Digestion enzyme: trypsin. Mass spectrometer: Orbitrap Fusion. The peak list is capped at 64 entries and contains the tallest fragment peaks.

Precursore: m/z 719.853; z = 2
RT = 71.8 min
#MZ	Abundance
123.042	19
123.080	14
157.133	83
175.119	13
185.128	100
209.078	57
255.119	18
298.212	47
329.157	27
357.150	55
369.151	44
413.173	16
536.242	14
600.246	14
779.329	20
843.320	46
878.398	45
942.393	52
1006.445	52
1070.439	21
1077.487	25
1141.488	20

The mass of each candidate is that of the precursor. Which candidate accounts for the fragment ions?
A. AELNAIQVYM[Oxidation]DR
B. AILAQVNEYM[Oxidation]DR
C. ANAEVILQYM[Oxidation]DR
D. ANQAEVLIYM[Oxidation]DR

Answer: B

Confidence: confident, 99%
Matched peaks:
- 175.12: y1
- 600.25: y4
- 843.32: y6
- 942.39: y7
- 1070.44: y8
- 1141.49: y9
- 185.13: b2
- 298.21: b3
- 536.24: y4-CH4SO
- 779.33: y6-CH4SO
- 878.40: y7-CH4SO
- 1077.49: y9-CH4SO
- 157.13: a2